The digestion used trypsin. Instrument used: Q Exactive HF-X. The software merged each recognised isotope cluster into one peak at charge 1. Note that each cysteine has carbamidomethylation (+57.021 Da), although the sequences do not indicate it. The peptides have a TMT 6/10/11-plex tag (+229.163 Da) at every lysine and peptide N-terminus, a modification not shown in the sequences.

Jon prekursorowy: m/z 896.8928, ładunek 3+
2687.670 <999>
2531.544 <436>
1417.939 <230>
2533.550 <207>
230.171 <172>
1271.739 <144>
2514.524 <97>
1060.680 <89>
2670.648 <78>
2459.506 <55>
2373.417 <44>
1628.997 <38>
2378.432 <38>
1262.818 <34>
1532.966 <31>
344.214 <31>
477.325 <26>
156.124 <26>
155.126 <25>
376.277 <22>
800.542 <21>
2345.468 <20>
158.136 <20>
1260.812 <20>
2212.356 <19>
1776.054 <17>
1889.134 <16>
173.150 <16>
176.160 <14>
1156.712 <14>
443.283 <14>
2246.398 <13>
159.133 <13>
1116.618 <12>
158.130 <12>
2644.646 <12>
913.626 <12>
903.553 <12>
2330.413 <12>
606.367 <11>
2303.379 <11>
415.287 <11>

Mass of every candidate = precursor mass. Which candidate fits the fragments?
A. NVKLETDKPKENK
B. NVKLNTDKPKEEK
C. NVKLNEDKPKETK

Option C. Counting the matched b and y ions gives 9 for A, 9 for B and 18 for C.

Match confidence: secure
Labelled peaks: 1417.94 [y6]; 230.17 [tag ion]; 1271.74 [b7]; 1060.68 [y5]; 1629.00 [b8]; 1532.97 [y7]; 344.21 [b1]; 477.33 [y2]; 376.28 [y1]; 800.54 [b3]; 2345.47 [y12]; 2212.36 [b11]; 1776.05 [y9]; 1889.13 [y10]; 1156.71 [b6]; 443.28 [b2]; 2246.40 [y11]; 913.63 [b4]; 606.37 [y3]; 415.29 [a2]